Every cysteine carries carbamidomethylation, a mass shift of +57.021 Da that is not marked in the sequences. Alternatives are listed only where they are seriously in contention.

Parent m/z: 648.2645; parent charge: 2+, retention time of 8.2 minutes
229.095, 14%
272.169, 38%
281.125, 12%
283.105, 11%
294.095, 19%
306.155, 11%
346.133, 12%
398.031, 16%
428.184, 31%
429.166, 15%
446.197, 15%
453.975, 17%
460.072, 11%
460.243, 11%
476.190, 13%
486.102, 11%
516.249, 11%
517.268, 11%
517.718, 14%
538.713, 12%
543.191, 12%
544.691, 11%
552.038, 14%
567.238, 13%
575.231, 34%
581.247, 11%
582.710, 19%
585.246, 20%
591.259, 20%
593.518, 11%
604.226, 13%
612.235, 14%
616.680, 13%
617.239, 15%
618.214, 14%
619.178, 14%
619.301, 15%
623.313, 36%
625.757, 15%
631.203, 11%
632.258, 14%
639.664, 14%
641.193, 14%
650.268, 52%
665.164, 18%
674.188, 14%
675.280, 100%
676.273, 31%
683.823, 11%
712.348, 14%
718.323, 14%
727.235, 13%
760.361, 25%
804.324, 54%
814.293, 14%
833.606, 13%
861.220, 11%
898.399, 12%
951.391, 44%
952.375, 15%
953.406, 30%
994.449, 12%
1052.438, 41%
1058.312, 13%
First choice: ENTFECENPR, very strong
PTMs: only the fixed ones | Elemental formula: C52H78N16O21S | Theoretical neutral mass: 1294.5248 Da | Precursor mass error: -8.0 ppm | Explained intensity: 28% | Bonds covered: 5 of 9 | Observed mass: 1294.514 Da | Order not fixed by the main ion series: E1-N2, C6-N8, P9-R10
Identified fragments: y5 (675.280), y6 (804.324), y7 (951.391), y8 (1052.438), y2 (272.169), y9-NH3++ (575.231), y8-H2O++ (517.718), b5-NH3 (604.226)

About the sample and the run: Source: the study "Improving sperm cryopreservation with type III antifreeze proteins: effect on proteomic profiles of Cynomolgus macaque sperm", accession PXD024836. Sample conditions: organism: Macaca fascicularis; material: sperm. Digest: trypsin. Instrument for these spectra: timsTOF Pro.